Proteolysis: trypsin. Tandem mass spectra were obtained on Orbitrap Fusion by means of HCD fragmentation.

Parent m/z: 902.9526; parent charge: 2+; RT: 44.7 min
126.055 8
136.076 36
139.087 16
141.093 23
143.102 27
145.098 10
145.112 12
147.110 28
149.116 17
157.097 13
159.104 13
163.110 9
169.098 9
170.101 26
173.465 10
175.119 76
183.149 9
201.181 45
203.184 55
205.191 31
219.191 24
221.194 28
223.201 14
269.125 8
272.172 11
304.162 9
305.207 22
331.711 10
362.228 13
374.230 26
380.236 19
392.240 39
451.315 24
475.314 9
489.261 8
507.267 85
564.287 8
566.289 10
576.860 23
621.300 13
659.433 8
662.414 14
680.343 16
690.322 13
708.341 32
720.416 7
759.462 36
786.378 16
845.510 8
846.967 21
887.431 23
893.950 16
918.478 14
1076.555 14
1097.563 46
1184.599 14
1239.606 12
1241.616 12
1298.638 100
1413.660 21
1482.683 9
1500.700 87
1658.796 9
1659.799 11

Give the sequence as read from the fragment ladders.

Precursor record: m/z 902.9526 | charge 2+ | neutral mass 1803.891 Da.

The y-ion series, read from the C-terminus, with a start of 19.018 (water plus a proton):
y1 175.119: +156.101 = R
y2 304.162: +129.043 = E
y4 566.289: +262.127 = maybe V + Y; order not shown
y6 786.378: +220.089 = maybe G + Y; order not shown
y7 887.431: +101.053 = T
y9 1097.563: +210.132 = maybe L/I + P; order not shown
y10 1184.599: +87.036 = S
y11 1241.616: +57.017 = G
y12 1298.638: +57.022 = G
y13 1413.660: +115.022 = D
From: last y ion; to: whole peptide (MH+); difference: 391.24 = S with the terminal +304.21

b ladder, starting at 1.007 for a proton, read from the N-terminus:
b1 392.240: +391.233 = S with the terminal +304.21
b2 507.267: +115.027 = D
b3 564.287: +57.020 = G
b5 708.341: +144.054 = maybe G + S; order not shown
b7 918.478: +210.137 = maybe L/I + P; order not shown
b9 1076.555: +158.077 = maybe A + S, or G + T; order not shown
b10 1239.606: +163.051 = Y

b 1076.555 plus y 786.378 differs from the neutral mass plus two protons by 57.03 = G

Putting the steps together: [iTRAQ8plex]-SDGGS{210.137}TGY{262.127}ER. This is not a full sequence.

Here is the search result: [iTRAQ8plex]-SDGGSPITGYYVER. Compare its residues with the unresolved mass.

Gap 210.137 -> PI (210.137)
Gap 262.127 -> YV (262.132)
The peptide's calculated mass is 1803.895 Da.

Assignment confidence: secure, 99%
Labelled peaks: y1 +R 175.119 | y2 +E 304.162 | y4 +YV 566.289 | y6 +GY 786.378 | y7 +T 887.431 | y9 +PI 1097.563 | y10 +S 1184.599 | y11 +G 1241.616 | y11 2+ 621.300 | y12 +G 1298.638 | y13 +D 1413.660 | b1 +[iTRAQ8plex]-S 392.240 | b2 +D 507.267 | b3 +G 564.287 | b5 +GS 708.341 | b7 +PI 918.478 | b9 +TG 1076.555 | b10 +Y 1239.606 | b2-H2O 489.261 | precursor-H2O 2+ 893.950 | immonium Y 136.076